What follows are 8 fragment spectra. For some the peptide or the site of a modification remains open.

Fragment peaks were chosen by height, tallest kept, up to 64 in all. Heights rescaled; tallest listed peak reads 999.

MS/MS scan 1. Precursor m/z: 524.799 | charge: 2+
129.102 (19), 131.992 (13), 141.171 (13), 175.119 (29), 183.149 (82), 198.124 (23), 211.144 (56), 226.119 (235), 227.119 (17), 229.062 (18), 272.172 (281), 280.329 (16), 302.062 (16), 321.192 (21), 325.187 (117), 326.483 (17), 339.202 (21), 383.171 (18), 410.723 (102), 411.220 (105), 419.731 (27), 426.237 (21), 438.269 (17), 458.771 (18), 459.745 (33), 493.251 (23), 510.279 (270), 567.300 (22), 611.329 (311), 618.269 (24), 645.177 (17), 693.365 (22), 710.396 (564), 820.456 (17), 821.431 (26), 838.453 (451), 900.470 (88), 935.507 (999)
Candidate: LPQVTPHTR
Chance of being right: 99%
Also possible: none
Chemical formula: C46H77N15O13
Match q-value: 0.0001
Order not fixed by the main ion series: P6-T8
Assigned peaks:
175.12,y1
183.15,a2
198.12,PQ-CO internal
211.14,b2
226.12,PQ internal
321.19,b3-H2O
325.19,PQV internal
339.20,b3
410.72,y7-H2O++
411.22,y7-NH3++
419.73,y7++
426.24,PQVT internal
438.27,b4
459.75,y8-NH3++
493.25,y4-NH3
510.28,y4
611.33,y5
693.37,y6-NH3
710.40,y6
821.43,y7-NH3
838.45,y7
935.51,y8

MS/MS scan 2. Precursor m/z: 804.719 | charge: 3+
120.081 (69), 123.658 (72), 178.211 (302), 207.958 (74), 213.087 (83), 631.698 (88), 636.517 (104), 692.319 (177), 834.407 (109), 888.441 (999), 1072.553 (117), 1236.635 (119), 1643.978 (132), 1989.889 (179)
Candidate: VDANTMIVM[Oxidation]DSFALPVEGTETR
Chance of being right: 35%
Also possible: VDANTM[Oxidation]IVMDSFALPVEGTETR (20%)
The doubt is over which residue is modified.
Assigned peaks under the best match:
120.08,F immonium
692.32,y6
834.41,y15++
888.44,y8
1072.55,y10

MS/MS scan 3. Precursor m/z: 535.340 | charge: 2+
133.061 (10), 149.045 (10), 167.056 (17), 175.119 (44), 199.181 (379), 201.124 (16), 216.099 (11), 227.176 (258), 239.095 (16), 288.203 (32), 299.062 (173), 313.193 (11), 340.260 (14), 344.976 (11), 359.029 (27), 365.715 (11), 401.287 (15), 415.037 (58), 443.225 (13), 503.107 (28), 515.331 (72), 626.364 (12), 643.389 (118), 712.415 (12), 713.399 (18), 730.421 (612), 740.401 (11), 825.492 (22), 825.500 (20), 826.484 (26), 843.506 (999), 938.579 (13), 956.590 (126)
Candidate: LLLSQNIIR
Chance of being right: 99%
Also possible: none
Chemical formula: C48H88N14O13
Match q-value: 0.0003
Order not fixed by the main ion series: none
Assigned peaks:
175.12,y1
199.18,a2
201.12,LS internal
216.10,SQ internal
227.18,b2
288.20,y2
340.26,b3
365.72,y6++
401.29,y3
443.23,LSQN internal
515.33,y4
626.36,y5-NH3
643.39,y5
712.42,y6-H2O
713.40,y6-NH3
730.42,y6
825.49,y7-H2O
826.48,y7-NH3
843.51,y7
938.58,y8-H2O
956.59,y8

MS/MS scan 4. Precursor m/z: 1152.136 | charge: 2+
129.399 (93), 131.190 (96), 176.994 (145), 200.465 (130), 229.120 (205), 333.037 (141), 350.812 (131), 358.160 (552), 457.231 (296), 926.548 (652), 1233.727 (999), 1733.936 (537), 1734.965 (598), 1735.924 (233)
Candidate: DLEVLPSTSQPPIPPIPSLFR
Chance of being right: 90%
Also possible: none
Chemical formula: C107H171N25O31
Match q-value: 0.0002
Order not fixed by the main ion series: D1-L2, P6-Q10, P11-I13, P14-R21
Assigned peaks:
229.12,b2
358.16,b3
457.23,b4
926.55,y8
1233.73,y11
1733.94,y16

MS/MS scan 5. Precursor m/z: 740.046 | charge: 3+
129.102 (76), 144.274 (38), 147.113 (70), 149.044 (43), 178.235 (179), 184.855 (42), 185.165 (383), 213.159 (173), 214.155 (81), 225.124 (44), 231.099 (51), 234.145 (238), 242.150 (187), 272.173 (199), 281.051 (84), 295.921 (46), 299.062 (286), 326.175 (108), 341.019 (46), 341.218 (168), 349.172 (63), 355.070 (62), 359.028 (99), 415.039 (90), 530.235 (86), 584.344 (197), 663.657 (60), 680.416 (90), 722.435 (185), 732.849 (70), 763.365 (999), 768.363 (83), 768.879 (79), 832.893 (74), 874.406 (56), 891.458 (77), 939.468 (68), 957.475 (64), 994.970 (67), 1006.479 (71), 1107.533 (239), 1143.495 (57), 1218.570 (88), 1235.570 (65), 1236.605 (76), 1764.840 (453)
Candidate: VLQLTEADIQTDKPPGYDSK
Chance of being right: 99%
Also possible: none
Chemical formula: C97H156N24O35
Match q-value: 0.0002
Organism: Trichoplusia ni
Order not fixed by the main ion series: V1-L2, T5-Q10, P14-Y17
Assigned peaks:
129.10,y1-H2O
147.11,y1
185.17,a2
213.16,b2
214.16,LQ-CO internal
231.10,TE internal
234.15,y2
242.15,LQ internal
341.22,b3
349.17,y3
763.37,y7
874.41,y16-NH3++
891.46,y8
939.47,y17++
994.97,y18-NH3++
1006.48,y9
1107.53,y10
1218.57,y11-NH3
1764.84,y16

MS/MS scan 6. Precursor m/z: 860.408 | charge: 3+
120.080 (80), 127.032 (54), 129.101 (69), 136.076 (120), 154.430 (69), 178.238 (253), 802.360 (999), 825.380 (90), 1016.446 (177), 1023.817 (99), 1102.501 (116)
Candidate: KTYGRGDTPVNEQTC[Carbamidomethyl]HLM[Oxidation]VSNR
Chance of being right: 60%
Also possible: none
Assigned peaks:
136.08,Y immonium
802.36,y13++
1102.50,b19++

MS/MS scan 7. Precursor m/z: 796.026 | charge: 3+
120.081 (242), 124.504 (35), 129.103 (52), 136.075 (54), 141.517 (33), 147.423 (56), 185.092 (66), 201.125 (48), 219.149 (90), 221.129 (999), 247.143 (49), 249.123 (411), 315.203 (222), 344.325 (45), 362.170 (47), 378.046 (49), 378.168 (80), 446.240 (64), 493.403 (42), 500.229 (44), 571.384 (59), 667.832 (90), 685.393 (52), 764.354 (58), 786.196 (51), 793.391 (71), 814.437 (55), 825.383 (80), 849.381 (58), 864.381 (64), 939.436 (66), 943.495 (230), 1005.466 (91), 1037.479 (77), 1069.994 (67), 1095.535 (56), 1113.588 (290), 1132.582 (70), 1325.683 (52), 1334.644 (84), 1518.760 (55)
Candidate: TFEMDIMEEM[Oxidation]GIEEDRVPAK
Chance of being right: 50%
Also possible: TFEMDIM[Oxidation]EEMGIEEDRVPAK (40%)
The doubt is over which residue is modified.
Organism: Trichoplusia ni
Assigned peaks under the best match:
120.08,F immonium
129.10,y1-H2O
201.13,y2-NH3
221.13,a2
249.12,b2
315.20,y3
378.17,b3
685.39,y6
814.44,y7
825.38,y14++
939.44,y16++
943.50,y8
1113.59,y10

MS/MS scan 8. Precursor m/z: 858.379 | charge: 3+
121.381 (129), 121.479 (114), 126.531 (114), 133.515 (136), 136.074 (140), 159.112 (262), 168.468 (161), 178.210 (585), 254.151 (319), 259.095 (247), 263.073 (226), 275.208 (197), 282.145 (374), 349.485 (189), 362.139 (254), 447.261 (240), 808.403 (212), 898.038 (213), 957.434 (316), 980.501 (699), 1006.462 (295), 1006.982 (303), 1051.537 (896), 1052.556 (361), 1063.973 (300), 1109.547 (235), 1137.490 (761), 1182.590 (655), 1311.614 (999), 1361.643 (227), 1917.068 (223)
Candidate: [Acetyl]-ASVM[Oxidation]DVDEEEVEMASSSSGKGDKK
Chance of being right: 90%
Also possible: none
Chemical formula: C102H169N27O46S2
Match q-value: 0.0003
Order not fixed by the main ion series: A1-V3, V6-V11, E12-M13, S15-K20, G21-D22
Assigned peaks:
259.10,EE internal
275.21,y2
282.15,b3-H2O
362.14,VM[Oxidation]D internal
447.26,y4
980.50,y10
1006.46,y19++
1051.54,y11
1063.97,y20++
1137.49,y21++
1311.61,y13

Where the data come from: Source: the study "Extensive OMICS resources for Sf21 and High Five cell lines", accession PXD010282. Species listed for the study: Spodoptera frugiperda and Trichoplusia ni. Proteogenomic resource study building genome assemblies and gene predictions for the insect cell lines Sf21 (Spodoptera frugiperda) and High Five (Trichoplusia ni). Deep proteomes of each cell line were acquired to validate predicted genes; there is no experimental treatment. Cleaved with trypsin. Where isotope peaks gave a fragment's charge, it was converted to its singly charged m/z.